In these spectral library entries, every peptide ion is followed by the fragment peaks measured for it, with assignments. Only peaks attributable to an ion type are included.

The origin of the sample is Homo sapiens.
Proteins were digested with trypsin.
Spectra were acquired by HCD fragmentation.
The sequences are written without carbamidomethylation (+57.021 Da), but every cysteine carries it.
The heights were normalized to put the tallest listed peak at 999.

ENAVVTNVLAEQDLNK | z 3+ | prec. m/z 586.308
101.071[224] Imm-Q | 102.055[218] a1 | 129.102[477] y1-H2O | 130.086[230] y1-NH3 | 147.113[231] y1 | 183.114[55] int. VT-H2O | 201.124[128] int. VT | 216.098[203] a2 | 226.082[209] b2-H2O | 229.118[69] int. DL
244.094[220] b2 | 244.129[71] y2-NH3 | 261.155[300] y2 | 270.182[63] int. AVV | 297.120[118] b3-H2O | 315.128[210] b3 | 315.165[243] int. VTN | 374.239[122] y3 | 396.185[104] b4-H2O | 414.196[123] b4
444.172[71] int. AEQD | 489.263[136] y4 | 513.264[84] b5 | 600.292[81] y5-NH3 | 617.324[119] y5 | 711.331[98] b7-NH3 | 728.354[231] b7 | 746.366[392] y6 | 817.406[999] y7 | 923.470[84] b9-NH3
930.486[461] y8
Confidence: 0.99

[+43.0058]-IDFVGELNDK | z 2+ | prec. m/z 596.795
120.081[556] Imm-F | 129.102[999] a1 | 130.086[164] y1-NH3 | 147.113[340] y1 | 157.097[415] b1 | 159.077[42] int. GE-CO | 187.071[78] int. GE | 219.149[98] int. FV-CO | 228.135[65] int. LN | 235.108[196] int. DF-CO
244.129[61] a2 | 247.144[46] int. FV | 262.140[203] y2 | 263.103[123] int. DF | 272.124[834] b2 | 286.140[71] int. VGE | 300.155[90] int. GEL | 343.161[96] int. LND | 359.155[173] y3-NH3 | 376.183[433] y3
391.197[121] a3 | 414.200[37] int. GELN | 419.192[206] b3 | 433.210[41] int. FVGE | 472.242[58] y4-NH3 | 489.266[295] y4 | 618.309[87] y5 | 658.305[83] y6-NH3 | 675.331[840] y6 | 774.400[321] y7
921.468[128] y8 | 1036.495[196] y9
Confidence: 0.99

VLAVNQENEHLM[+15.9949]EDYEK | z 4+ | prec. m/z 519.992
101.071[224] Imm-Q | 102.055[588] Imm-E | 104.053[62] Imm-M | 110.071[316] Imm-H | 129.102[690] y1-H2O | 130.086[518] y1-NH3 | 136.075[632] Imm-Y | 147.112[973] y1 | 185.164[999] a2 | 213.159[879] b2
258.143[246] y2-H2O | 276.153[201] y2 | 284.195[799] b3 | 355.268[284] a4 | 381.148[57] int. NEH | 383.264[245] b4 | 439.218[390] y3 | 508.733[163] y8-CH4SO^2 | 540.732[336] y8^2 | 596.249[207] y9-H2O^2
605.257[166] y9^2 | 630.275[253] y10-CH4SO^2 | 653.761[161] y10-NH3^2 | 662.276[495] y10^2 | 683.281[60] y5 | 694.796[123] y11-CH4SO^2 | 717.791[224] y11-H2O^2 | 718.283[187] y11-NH3^2 | 726.797[202] y11^2 | 766.320[130] y6-CH4SO
782.311[178] y12-NH3^2 | 813.300[109] y6-NH3 | 830.317[246] y6 | 839.325[133] y13-NH3^2 | 847.843[108] y13^2
Confidence: 0.99